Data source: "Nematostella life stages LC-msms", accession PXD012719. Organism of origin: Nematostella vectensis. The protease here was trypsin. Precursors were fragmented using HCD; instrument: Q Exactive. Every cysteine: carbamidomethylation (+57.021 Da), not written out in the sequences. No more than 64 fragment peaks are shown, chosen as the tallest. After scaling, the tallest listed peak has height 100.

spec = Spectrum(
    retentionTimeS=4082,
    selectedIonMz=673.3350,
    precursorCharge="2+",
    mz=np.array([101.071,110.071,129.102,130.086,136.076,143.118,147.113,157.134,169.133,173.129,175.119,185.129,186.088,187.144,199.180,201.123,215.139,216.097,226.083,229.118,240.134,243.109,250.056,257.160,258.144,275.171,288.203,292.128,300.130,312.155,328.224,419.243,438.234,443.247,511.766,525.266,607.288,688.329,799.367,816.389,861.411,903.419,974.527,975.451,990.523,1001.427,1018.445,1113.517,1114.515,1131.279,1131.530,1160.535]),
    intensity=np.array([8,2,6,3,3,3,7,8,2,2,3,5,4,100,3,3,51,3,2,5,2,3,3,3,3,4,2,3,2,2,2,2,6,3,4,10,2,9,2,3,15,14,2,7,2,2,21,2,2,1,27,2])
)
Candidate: TLLDSQYSYQK - very high, 99%
Molecular formula: C60H92N14O21; Monoisotopic mass: 1344.6561 Da; Precursor mass error: -0.5 ppm; Matched intensity: 79%; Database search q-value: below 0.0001; From protein: Eukaryotic translation initiation factor 3 subunit H (v1g168210, A7SA47); Taxon: Nematostella vectensis; Measured neutral mass: 1344.655 Da
Assigned peaks:
101.071,imm(Q)
129.102,y1-18
130.086,y1-17
136.076,imm(Y)
147.113,y1
187.144,a2
201.123,int. LD-28
215.139,b2
216.097,int. SQ
229.118,int. LD
257.160,y2-18
258.144,y2-17
275.171,y2
292.128,int. QY
328.224,b3
438.234,y3
443.247,b4
525.266,y4
688.329,y5
799.367,y6-17
816.389,y6
903.419,y7
1001.427,y8-17
1018.445,y8
1113.517,y9-18
1114.515,y9-18 isotope
1131.530,y9